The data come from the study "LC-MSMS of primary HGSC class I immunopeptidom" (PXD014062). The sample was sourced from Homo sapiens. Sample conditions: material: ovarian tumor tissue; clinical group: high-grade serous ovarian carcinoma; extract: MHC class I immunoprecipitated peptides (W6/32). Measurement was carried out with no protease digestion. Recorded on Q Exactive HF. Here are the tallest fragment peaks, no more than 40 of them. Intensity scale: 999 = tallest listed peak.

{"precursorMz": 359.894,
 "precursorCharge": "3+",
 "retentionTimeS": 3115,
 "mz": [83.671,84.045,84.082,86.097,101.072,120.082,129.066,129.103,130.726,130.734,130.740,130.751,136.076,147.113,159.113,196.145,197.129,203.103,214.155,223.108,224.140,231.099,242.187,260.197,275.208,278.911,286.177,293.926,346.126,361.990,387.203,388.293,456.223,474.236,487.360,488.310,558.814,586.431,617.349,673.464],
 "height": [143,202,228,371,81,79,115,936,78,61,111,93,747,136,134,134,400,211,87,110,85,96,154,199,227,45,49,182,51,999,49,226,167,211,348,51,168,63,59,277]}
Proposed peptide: QIYSVVLKK
Match confidence: 99%
Competing matches: none
Modifications: none | Formula: C51H88N12O13 | Backbone bonds with an ion: 6 of 8 | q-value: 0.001 | Source protein: Interferon-induced GTP-binding protein Mx2 (MX2, P20592) | Order not shown by the fragments: Q1-Y3
Marked peaks: 84.045 Imm-Q-NH3, 84.082 Imm-K-NH3, 86.097 Imm-L/I, 101.072 a1, 129.103 y1-H2O, 136.076 Imm-Y, 147.113 y1, 214.155 a2, 224.140 b2-H2O, 275.208 y2, 286.177 internal SVV, 387.203 b3-H2O, 388.293 y3, 474.236 b4-H2O, 487.360 y4, 586.431 y5, 673.464 y6